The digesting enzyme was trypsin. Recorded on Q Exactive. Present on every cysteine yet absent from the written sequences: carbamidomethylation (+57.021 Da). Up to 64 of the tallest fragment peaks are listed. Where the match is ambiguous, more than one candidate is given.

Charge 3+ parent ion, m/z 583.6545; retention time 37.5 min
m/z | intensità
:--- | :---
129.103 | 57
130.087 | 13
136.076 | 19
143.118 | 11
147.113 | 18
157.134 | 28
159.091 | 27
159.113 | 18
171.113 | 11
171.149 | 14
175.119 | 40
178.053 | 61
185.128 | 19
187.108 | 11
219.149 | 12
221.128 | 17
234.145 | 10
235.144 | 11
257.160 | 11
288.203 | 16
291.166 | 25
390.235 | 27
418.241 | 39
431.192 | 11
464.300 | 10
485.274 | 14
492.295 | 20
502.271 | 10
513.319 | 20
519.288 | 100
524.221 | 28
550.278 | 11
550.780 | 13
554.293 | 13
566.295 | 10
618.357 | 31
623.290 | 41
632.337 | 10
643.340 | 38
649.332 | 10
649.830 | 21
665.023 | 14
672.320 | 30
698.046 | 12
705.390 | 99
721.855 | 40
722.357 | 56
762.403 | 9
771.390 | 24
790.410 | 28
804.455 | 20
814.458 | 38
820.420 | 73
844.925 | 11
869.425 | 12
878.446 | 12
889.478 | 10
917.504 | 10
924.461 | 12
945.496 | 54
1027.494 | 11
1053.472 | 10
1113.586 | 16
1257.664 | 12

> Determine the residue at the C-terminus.
Arginine (R).

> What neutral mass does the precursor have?
1747.942 Da [(m/z − 1.00728) × 3].

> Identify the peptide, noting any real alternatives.
ALVAHPGPAMVSVTGSVR
Certainty: 99%

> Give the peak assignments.
157.13 = a2, 175.12 = y1, 185.13 = b2, 257.16 = y2-NH3, 418.24 = y4, 464.30 = a5, 492.30 = b5, 519.29 = y5, 618.36 = y6, 705.39 = y7, 804.46 = y8, 814.46 = b9, 917.50 = a10, 945.50 = b10, 1113.59 = b12-H2O, 1257.66 = y13

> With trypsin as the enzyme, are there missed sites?
There are none.

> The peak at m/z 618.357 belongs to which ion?
The signal at m/z 618.357 is annotated y6: the last 6 residues (VTGSVR), charge 1+.

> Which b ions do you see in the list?
b2, b5, b9 and b10.

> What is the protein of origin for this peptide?
Aldehyde dehydrogenase (FRAAL6022, Q0RD28), residues 212 to 229.